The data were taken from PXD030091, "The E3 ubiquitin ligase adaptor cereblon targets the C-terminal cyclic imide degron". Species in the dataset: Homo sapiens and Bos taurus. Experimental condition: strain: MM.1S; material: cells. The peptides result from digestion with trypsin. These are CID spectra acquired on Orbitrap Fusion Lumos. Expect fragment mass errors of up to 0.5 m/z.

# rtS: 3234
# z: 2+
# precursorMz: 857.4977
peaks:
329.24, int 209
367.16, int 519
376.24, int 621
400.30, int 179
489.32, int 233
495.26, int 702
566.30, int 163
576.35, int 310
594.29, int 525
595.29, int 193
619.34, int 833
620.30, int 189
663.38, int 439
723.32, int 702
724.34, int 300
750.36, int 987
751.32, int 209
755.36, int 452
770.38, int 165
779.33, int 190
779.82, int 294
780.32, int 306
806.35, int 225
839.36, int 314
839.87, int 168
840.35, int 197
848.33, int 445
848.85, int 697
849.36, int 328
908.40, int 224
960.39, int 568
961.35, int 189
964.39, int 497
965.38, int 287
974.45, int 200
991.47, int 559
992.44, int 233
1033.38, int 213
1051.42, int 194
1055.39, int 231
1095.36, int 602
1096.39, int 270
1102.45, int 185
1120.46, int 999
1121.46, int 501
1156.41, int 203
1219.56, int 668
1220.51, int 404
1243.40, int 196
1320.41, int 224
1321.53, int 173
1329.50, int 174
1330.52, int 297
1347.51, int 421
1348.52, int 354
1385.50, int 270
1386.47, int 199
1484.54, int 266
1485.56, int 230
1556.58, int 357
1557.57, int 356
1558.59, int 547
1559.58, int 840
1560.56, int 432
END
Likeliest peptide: [TMT6plex]-HQVEQLSSSLK[TMT6plex] (near certain, 99%)
PTMs: a TMT 6/10/11-plex tag on the N-terminus and a TMT 6/10/11-plex tag on K11; Molecular formula: C69[13C]8H130N18[15N]2O23; Theoretical neutral mass: 1712.9827 Da; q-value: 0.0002; Protein match: Nuclear mitotic apparatus protein 1 (NUMA1, Q14980); Protein positions: 551-561; Stretches of unproven order: Q5-L6
Fragment assignments:
b(1)+	367.16
y(1)+	376.24
y(2)+	489.32
b(2)+	495.26
a(3)+	566.30
y(3)+	576.35
b(3)+	594.29
b(3)+ isotope	595.29
y(4)+	663.38
b(4)+	723.32
b(4)+ isotope	724.34
y(5)+	750.36
y(5)+ isotope	751.32
p-H2O++	848.85
b(6)+	964.39
b(6)+ isotope	965.38
y(7)-NH3+	974.45
y(7)+	991.47
y(7)+ isotope	992.44
b(7)-H2O+	1033.38
b(7)+	1051.42
y(8)-H2O+	1102.45
y(8)+	1120.46
y(8)+ isotope	1121.46
y(9)+	1219.56
y(9)+ isotope	1220.51
y(10)+	1347.51
y(10)+ isotope	1348.52